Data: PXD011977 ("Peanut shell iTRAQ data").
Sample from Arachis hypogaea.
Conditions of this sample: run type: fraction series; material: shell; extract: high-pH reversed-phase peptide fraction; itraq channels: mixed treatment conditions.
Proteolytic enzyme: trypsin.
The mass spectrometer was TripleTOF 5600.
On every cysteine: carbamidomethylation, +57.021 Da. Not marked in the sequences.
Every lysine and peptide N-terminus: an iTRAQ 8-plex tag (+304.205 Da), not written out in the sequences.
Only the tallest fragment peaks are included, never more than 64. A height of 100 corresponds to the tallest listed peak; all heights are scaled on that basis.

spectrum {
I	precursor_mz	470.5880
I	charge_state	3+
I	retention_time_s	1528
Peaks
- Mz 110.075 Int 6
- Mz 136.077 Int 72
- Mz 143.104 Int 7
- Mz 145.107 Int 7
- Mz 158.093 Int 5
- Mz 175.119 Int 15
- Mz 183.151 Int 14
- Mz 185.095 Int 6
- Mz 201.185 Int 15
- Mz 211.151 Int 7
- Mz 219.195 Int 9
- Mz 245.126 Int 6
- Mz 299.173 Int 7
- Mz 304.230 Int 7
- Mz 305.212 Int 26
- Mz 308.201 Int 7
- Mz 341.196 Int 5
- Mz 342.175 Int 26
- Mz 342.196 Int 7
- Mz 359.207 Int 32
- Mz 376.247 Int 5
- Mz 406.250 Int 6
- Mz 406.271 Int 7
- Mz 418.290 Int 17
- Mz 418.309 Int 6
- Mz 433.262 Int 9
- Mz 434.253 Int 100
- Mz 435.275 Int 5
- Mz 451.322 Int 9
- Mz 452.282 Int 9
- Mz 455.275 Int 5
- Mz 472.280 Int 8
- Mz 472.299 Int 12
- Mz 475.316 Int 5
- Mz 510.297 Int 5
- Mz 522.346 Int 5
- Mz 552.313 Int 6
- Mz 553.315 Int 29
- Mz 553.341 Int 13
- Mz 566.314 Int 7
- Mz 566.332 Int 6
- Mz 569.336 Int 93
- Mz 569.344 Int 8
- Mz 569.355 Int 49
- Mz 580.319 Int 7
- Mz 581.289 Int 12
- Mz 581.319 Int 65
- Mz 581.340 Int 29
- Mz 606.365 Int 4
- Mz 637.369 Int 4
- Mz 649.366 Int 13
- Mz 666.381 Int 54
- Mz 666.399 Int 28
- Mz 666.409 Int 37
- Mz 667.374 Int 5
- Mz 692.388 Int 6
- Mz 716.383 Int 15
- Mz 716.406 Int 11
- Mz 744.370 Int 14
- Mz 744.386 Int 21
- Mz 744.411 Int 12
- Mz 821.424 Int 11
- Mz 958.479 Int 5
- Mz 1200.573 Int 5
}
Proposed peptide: EFYPPLPSR (secure)
Formula: C60[13C]7H100N15[15N]O17
Monoisotopic mass: 1408.7658 Da
Cleavages seen: 7 of 8
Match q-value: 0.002
Precursor neutral mass: 1408.742 Da
Order not shown by the fragments: P7-S8
What each peak is:
imm. Y	136.077
y_1-NH3	158.093
y_1	175.119
y_2-NH3	245.126
intact tag	305.212
y_3-H2O	341.196
y_3-NH3	342.175
y_3	359.207
b_1	434.253
y_4	472.280
y_5-NH3	552.313
y_5	569.344
b_2	581.319
y_6-NH3	649.366
y_6	666.399
a_3	716.383
b_3	744.386